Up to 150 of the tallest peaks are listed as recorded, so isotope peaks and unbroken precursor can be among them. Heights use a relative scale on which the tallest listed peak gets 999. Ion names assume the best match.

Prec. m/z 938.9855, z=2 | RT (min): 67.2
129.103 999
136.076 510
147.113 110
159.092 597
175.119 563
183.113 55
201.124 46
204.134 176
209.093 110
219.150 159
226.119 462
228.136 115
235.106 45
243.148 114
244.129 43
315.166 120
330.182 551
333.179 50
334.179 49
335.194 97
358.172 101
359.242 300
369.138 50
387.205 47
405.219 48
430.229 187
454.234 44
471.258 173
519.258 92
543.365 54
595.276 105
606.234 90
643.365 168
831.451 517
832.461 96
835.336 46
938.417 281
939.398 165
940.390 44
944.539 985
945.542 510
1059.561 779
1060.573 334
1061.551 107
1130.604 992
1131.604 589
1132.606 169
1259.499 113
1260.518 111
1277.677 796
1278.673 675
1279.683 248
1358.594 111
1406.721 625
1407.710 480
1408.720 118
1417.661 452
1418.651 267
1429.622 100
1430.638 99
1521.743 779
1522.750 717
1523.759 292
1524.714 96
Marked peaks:
- y1, 175.119
- b2, 228.136
- NK internal, 243.148
- KD internal, 244.129
- NKD internal, 358.172
- y3, 359.242
- b4-NH3, 454.234
- b4, 471.258
- y5, 543.365
- y7, 831.451
- y7 isotope, 832.461
- y8, 944.539
- y8 isotope, 945.542
- y9, 1059.561
- y9 isotope, 1060.573
- y10, 1130.604
- y10 isotope, 1131.604
- y10 2nd isotope, 1132.606
- y11, 1277.677
- y11 isotope, 1278.673
- y11 2nd isotope, 1279.683
- y12, 1406.721
- y13, 1521.743
- y13 isotope, 1522.750
- y13 2nd isotope, 1523.759
ID: INKDEFADLC[+57.0215]QAIALR (prob. 99%)
Modifications: carbamidomethylation on C10; Elemental formula: C81H133N23O26S; Calculated mass: 1875.9513 Da; Matched intensity: 59%
Probably mixed in: LSFVAVDYEQEMETSK, charge 2, m/z 938.44; its peaks: y1 147.113, b2 201.124, y3 335.194, y5 595.276, y11 1358.594, y12 1429.622

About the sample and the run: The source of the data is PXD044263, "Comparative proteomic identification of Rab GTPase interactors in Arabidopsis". Species: Arabidopsis thaliana. Sample conditions: strain: Col-0; material: roots; treatment: naphthyl acetic acid; dose: 5 µM; time: 3 days after treatment (17 days growth); medium: 0.3x Murashige and Skoog, 1% sucrose, liquid; extract: anti-GFP co-immunoprecipitation of crosslinked microsomes. The digest was prepared with trypsin. Instrument used: Q Exactive.